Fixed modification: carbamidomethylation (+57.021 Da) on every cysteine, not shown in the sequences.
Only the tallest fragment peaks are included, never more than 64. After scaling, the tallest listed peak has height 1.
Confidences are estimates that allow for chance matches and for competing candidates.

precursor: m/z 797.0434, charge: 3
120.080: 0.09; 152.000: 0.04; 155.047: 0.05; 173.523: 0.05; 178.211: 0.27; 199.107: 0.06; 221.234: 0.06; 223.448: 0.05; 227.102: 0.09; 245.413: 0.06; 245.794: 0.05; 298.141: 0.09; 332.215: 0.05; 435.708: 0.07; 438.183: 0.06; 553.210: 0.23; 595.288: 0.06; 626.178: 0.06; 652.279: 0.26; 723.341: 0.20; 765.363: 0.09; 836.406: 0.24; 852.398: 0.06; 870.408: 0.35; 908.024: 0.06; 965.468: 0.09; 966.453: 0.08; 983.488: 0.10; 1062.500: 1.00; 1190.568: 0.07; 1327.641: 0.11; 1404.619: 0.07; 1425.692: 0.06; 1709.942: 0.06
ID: ESAHGLQFIESGAPEAIVDCMK
How sure: confident, 99%
Modifications: only the fixed ones
Elemental formula: C102H161N27O35S2
Precursor mass error: -0.3 ppm
Bonds covered: 11 of 21
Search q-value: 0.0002
Taxon: Trichoplusia ni
Neutral mass: 2388.108 Da
Fragment ions:
| m/z | ion |
|---|---|
| 120.080 | immonium F |
| 199.107 | int(PE-CO) |
| 227.102 | int(PE) |
| 298.141 | b6^2 |
| 435.708 | b8^2 |
| 438.183 | y3 |
| 553.210 | y4 |
| 595.288 | b6 |
| 652.279 | y5 |
| 723.341 | b7 |
| 765.363 | y6 |
| 836.406 | y7 |
| 852.398 | b8-H2O |
| 870.408 | b8 |
| 965.468 | b9-H2O |
| 966.453 | b9-NH3 |
| 983.488 | b9 |
| 1062.500 | y9 |
| 1190.568 | y11 |
| 1327.641 | b13 |

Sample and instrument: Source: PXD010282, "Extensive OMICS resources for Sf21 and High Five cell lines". Species in the dataset: Spodoptera frugiperda and Trichoplusia ni. Experimental condition: strain: High Five; material: cells; extract: tryptic peptides, high pH reversed-phase prefractionated; method: MaxQuant Andromeda peak list, HCD FTMS. Digestion enzyme: trypsin. Multiply charged fragments may be listed at their singly charged m/z, since the data were charge-deconvoluted.